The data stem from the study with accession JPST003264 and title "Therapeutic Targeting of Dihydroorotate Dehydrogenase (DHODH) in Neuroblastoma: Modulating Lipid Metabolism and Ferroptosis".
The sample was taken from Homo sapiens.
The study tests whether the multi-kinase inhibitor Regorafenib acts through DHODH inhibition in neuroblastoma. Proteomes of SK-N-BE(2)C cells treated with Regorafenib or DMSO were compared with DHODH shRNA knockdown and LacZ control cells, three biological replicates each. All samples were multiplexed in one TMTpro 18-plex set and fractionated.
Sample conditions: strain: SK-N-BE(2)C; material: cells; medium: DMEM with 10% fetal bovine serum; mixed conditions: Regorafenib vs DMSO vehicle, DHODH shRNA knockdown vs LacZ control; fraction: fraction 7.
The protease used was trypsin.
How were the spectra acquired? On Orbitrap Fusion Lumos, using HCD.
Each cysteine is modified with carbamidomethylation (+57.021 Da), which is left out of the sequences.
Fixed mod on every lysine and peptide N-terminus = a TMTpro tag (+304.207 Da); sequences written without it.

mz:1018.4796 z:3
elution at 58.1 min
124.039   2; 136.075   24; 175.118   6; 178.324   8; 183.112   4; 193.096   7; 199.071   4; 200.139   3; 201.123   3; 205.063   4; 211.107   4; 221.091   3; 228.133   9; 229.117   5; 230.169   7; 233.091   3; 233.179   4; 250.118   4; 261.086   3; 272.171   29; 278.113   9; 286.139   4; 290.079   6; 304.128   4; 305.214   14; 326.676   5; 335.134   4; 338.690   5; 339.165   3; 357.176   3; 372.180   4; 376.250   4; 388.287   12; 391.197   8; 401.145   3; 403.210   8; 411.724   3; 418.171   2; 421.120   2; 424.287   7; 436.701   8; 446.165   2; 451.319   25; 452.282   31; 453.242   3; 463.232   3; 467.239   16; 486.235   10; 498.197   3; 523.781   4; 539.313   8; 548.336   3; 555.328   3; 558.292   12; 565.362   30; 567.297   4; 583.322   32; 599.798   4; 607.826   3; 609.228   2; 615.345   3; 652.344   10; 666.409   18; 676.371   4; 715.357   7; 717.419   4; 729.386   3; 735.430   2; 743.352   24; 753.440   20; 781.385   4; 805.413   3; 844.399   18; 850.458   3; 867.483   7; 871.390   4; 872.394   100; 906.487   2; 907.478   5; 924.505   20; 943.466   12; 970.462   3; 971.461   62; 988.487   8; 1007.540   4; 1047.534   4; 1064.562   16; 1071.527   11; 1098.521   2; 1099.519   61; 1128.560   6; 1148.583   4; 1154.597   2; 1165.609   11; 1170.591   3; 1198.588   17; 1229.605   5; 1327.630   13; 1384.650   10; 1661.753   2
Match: FMCEVQVEGYNYTGM[Oxidation]GNSTNK (confidence 0.99)
PTMs: oxidation on M15; Chemical formula: C118[13C]14H203N29[15N]4O43S3; Calculated monoisotopic mass: 3052.4226 Da; Error: -1.8 ppm; Intensity explained: 72%; Backbone bonds with an ion: 18 of 20; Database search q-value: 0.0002; Neutral mass: 3052.417 Da; Residues the ladder does not order: Y10-N11, G14-M15
Fragment annotation: 451.319 y1, 565.362 y2, 666.409 y3, 753.440 y4, 867.483 y5, 924.505 y6, 1128.560 y8, 1229.605 y9, 452.282 b1, 583.322 b2, 743.352 b3, 872.394 b4, 971.461 b5, 1099.519 b6, 1198.588 b7, 1327.630 b8, 1384.650 b9, 1661.753 b11, 548.336 y2-NH3, 735.430 y4-H2O, 850.458 y5-NH3, 906.487 y6-H2O, 907.478 y6-NH3, 1007.540 y7-CH4SO, 1064.562 y8-CH4SO, 1165.609 y9-CH4SO, 424.287 a1, 555.328 a2, 715.357 a3, 844.399 a4, 943.466 a5, 1071.527 a6, 1170.591 a7, 193.096 internal-GY-CO, 200.139 internal-VQ-CO, 201.123 internal-EV-CO, 205.063 internal-GM[Oxidation], 211.107 internal-EV-H2O, 221.091 internal-GY, 228.133 internal-VQ, 229.117 internal-EV, 250.118 internal-YN-CO, 278.113 internal-YN, 286.139 internal-VEG, 290.079 internal-CE, 335.134 internal-GYN, 339.165 internal-EVQ-H2O, 357.176 internal-EVQ, 421.120 internal-MCE, 498.197 internal-GYNY, 136.075 immonium Y, 305.214 whole tag